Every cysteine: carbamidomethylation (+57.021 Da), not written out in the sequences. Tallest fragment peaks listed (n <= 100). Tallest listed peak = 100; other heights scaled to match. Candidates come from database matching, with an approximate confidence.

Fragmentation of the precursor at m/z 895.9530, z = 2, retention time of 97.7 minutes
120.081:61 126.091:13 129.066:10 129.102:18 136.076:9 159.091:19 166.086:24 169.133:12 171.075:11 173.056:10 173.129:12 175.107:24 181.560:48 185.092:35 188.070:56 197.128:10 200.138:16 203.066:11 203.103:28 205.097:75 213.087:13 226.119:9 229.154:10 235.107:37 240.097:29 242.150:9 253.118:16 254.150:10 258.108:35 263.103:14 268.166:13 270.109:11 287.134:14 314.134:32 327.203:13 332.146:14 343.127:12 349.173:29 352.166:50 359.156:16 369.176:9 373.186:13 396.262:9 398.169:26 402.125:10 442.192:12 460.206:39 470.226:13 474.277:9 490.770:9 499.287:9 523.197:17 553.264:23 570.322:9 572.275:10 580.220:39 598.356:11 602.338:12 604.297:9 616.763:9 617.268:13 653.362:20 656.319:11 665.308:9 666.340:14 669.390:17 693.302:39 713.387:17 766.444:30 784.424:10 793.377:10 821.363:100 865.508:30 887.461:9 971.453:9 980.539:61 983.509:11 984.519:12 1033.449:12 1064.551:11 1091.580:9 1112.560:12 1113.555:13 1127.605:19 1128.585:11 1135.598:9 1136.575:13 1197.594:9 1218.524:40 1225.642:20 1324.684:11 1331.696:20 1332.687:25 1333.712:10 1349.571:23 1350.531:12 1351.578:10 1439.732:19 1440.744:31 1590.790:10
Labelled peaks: [(205.097, "y1 +W"), (352.166, "y2 +F"), (1064.551, "y8"), (1135.598, "y9 +A"), (1331.696, "y11 +PV"), (203.103, "b2 +TT"), (332.146, "b3 +E"), (460.206, "b4 +Q"), (656.319, "b6 +PV"), (983.509, "b9 +AKQ"), (1112.560, "b10 +E"), (1225.642, "b11 +L"), (1439.732, "b13 +VD"), (185.092, "b2-H2O"), (314.134, "b3-H2O"), (442.192, "b4-H2O"), (175.107, "a2"), (268.166, "PVA internal"), (359.156, "TEQ internal"), (396.262, "PVAK internal"), (499.287, "KQEL internal"), (653.362, "PVAKQE internal"), (120.081, "imm F"), (159.091, "imm W"), (984.519, "b9 M+1"), (1113.555, "b10 M+1"), (1440.744, "b13 M+1")]
Top candidate: TTEQPVAKQELVDFW, 99%
Molecular formula: C82H123N19O26
Calculated mass: 1789.8887 Da
Error: +1.6 ppm
Matched intensity: 32%
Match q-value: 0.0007
Protein: Mitogen-activated protein kinase kinase kinase 5 (MAP3K5, Q99683)
Residues: 528-542

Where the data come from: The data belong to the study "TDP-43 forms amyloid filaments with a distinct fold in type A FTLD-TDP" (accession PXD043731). Sample species: Homo sapiens. Peptides were generated by digestion with chymotrypsin. Setup: Orbitrap Eclipse, HCD.